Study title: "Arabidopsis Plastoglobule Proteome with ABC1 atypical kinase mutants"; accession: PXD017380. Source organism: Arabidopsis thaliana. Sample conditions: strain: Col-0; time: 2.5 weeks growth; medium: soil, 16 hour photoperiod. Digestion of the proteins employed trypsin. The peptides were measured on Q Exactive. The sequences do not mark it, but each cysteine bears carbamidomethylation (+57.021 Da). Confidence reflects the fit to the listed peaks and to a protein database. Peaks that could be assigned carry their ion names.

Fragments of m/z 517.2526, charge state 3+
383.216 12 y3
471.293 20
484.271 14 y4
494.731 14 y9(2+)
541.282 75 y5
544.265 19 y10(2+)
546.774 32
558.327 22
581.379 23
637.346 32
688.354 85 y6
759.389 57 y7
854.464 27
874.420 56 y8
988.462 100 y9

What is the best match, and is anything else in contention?
ADLYVNDAFGTAHR - 99%

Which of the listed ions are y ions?
y3, y4, y5, y6, y7, y8, y9 and y10.